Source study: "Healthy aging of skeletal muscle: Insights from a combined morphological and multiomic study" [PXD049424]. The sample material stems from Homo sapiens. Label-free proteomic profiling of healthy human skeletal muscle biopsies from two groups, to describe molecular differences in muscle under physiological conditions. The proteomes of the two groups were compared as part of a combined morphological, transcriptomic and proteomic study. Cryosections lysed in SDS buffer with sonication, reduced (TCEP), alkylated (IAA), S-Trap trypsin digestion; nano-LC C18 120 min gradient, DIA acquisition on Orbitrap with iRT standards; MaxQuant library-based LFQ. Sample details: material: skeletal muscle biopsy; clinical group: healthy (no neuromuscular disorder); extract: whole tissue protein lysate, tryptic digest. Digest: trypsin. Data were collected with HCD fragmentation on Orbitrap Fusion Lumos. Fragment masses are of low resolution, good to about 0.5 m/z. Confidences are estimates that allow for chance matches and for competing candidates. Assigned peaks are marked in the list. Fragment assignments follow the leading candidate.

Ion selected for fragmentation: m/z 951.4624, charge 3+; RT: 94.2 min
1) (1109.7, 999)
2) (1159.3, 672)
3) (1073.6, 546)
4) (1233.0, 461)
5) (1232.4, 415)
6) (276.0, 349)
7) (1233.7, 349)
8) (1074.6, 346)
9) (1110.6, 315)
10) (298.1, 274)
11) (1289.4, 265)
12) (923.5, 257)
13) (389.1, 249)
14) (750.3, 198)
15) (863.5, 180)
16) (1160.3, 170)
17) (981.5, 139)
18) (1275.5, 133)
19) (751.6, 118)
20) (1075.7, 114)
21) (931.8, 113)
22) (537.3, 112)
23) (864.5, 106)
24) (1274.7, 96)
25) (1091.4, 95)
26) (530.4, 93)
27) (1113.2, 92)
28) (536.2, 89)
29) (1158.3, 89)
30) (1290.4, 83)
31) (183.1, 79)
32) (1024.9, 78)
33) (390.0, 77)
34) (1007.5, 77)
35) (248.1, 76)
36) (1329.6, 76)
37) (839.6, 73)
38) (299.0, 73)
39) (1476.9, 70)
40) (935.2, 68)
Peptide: no reliable match
Neutral mass: 2851.365 Da